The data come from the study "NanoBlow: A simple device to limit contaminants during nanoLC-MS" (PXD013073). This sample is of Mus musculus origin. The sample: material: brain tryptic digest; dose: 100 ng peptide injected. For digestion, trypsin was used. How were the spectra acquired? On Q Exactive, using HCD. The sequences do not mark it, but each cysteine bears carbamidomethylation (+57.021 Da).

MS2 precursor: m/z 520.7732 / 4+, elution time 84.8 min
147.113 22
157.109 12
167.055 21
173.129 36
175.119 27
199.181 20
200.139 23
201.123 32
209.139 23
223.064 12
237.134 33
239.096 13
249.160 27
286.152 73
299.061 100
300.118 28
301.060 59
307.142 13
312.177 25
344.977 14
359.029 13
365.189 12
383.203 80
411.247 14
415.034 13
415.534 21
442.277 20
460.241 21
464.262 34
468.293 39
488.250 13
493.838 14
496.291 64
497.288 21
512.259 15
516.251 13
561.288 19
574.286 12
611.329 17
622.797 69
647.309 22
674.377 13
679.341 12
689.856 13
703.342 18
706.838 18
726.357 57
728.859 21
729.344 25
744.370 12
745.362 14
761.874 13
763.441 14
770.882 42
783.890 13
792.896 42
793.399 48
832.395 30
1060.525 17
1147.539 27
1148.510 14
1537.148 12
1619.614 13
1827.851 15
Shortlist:
- REPLPSLEAVYLITPSEK, carrying a calcium ion in place of two protons (+37.947 Da) at an undetermined site (prob. 90%)
Protein's organism: Mus musculus
Interpreted peaks: 147.113 [y1]; 286.152 [b2]; 365.189 [b3-H2O]; 383.203 [b3]; 460.241 [y4]; 468.293 [a4]; 496.291 [b4]; 516.251 [b9 2+]; 561.288 [y5]; 647.309 [b11 2+]; 674.377 [y6]; 744.370 [y13 2+]; 783.890 [y14-H2O 2+]; 792.896 [y14 2+]; 793.399 [y14 2+ 13C]